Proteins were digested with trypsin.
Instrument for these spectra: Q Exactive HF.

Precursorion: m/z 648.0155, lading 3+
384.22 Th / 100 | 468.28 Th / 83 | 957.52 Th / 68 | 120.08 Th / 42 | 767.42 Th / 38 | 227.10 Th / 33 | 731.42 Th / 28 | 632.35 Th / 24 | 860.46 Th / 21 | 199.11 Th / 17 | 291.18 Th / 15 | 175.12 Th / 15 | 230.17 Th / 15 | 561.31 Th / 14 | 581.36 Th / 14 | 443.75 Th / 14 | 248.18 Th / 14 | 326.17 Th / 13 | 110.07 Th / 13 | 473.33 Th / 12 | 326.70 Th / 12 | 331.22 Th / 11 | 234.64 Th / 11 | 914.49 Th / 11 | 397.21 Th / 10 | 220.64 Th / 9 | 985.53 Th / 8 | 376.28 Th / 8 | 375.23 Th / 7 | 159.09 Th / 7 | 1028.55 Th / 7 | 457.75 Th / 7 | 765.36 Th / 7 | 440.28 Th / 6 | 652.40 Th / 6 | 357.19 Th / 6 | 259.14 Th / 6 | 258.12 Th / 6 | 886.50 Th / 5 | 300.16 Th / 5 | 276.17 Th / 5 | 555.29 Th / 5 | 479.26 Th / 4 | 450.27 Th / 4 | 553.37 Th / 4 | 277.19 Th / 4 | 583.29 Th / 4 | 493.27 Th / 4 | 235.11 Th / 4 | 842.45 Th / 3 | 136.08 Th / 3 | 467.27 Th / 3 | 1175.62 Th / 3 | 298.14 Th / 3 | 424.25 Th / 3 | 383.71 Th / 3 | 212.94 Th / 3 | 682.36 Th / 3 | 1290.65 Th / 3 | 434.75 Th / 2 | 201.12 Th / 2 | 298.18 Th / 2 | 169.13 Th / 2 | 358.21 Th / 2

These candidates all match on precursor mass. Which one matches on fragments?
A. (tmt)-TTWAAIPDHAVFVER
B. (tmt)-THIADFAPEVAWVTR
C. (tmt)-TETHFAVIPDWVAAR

B
Counting the matched b and y ions gives 2 for A, 25 for B and 3 for C.

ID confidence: 99%
Fragment matches: 110.07 imm(H); 120.08 imm(F); 159.09 imm(W); 175.12 y1; 199.11 PE-CO internal; 201.12 VT internal; 227.10 PE internal; 230.17 tag ion; 234.64 b2(2+); 258.12 AW internal; 259.14 y2-NH3; 276.17 y2; 291.18 b3(2+); 298.14 APE internal; 300.16 IAD internal; 326.17 PEV internal; 326.70 b4(2+); 331.22 b1; 357.19 VAW internal; 358.21 y3-NH3; 375.23 y3; 384.22 b5(2+); 397.21 APEV internal; 440.28 a2; 450.27 b2-H2O; 457.75 b6(2+); 468.28 b2; 479.26 y8(2+); 493.27 b7(2+); 553.37 a3; 561.31 y4; 581.36 b3; 583.29 PEVAW internal; 632.35 y5; 652.40 b4; 682.36 b11-H2O(2+); 731.42 y6; 767.42 b5; 842.45 y7-H2O; 860.46 y7; 886.50 a6; 914.49 b6; 957.52 y8; 985.53 b7; 1028.55 y9; 1175.62 y10; 1290.65 y11